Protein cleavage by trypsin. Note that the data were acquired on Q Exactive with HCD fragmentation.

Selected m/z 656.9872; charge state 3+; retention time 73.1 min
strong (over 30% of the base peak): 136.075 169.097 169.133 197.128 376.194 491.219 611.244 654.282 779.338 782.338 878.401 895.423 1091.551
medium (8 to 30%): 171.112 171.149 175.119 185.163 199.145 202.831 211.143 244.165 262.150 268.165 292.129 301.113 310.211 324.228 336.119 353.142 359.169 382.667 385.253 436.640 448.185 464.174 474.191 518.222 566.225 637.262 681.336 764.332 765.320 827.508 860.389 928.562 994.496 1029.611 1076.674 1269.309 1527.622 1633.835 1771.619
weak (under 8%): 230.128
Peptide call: YGDQFPAVPVLQYDNSR
Chance of being right: 99%
Alternative assignments: none in contention
Theoretical neutral mass: 1967.9377 Da
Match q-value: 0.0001
Neutral mass: 1967.940 Da
Order taken from the database: Y1-D3, P6-A7
Matched peaks: 175.12 -> y_1 +R; 262.15 -> y_2 +S; 376.19 -> y_3 +N; 491.22 -> y_4 +D; 654.28 -> y_5 +Y; 782.34 -> y_6 +Q; 895.42 -> y_7 +L; 994.50 -> y_8 +V; 1091.55 -> y_9 +P; 1633.84 -> y_14; 336.12 -> b_3 +YGD; 464.17 -> b_4 +Q; 611.24 -> b_5 +F; 779.34 -> b_7 +PA; 878.40 -> b_8 +V; 359.17 -> y_3-NH3; 474.19 -> y_4-NH3; 637.26 -> y_5-NH3; 764.33 -> y_6-H2O; 765.32 -> y_6-NH3; 382.67 -> y_6-H2O^2; 860.39 -> b_8-H2O; 169.10 -> int(PA); 169.13 -> int(VP-CO); 171.11 -> int(AV); 197.13 -> int(VP); 268.17 -> int(PAV); 292.13 -> int(QY); 301.11 -> int(GDQ); 310.21 -> int(PVL); 136.08 -> imm. Y